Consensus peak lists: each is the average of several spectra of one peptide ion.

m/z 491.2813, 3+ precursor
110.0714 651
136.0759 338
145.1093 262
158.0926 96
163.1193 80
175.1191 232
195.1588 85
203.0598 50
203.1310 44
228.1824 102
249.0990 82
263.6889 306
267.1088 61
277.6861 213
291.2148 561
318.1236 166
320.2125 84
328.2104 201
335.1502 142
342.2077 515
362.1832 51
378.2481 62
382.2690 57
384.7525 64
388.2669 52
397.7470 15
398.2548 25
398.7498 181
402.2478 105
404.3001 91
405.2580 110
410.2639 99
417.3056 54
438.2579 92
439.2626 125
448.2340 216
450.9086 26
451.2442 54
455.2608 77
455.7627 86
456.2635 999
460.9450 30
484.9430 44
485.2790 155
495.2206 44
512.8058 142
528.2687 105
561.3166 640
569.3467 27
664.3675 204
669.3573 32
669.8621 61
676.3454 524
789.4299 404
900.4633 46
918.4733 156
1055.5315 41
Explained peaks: 110.0714 = imm. H; 145.1093 = cleaved tag; 158.0926 = y1-NH3; 175.1191 = y1; 249.0990 = int. HE-H2O; 267.1088 = int. HE; 277.6861 = b2 2+; 318.1236 = y2-NH3; 335.1502 = y2; 342.2077 = b3 2+; 398.7498 = b4 2+; 417.3056 = b1; 448.2340 = y3; 456.2635 = b5 2+; 485.2790 = prec-H2O 3+; 495.2206 = int. HELD; 512.8058 = b6 2+; 528.2687 = y8 2+; 561.3166 = y4; 569.3467 = b7 2+; 676.3454 = y5; 789.4299 = y6; 900.4633 = y7-H2O; 918.4733 = y7; 1055.5315 = y8
Candidate sequences:
1. (itraq4)-K(itraq4)HELDLIC(cam)R (99%)
Mods: an iTRAQ 4-plex tag on the N-terminus, an iTRAQ 4-plex tag on K1 and carbamidomethylation on C8
Formula: C58[13C]6H110N18[15N]2O17S
Calculated monoisotopic mass: 1470.8221 Da

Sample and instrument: The sample originates from Plasmodium falciparum. These are HCD spectra.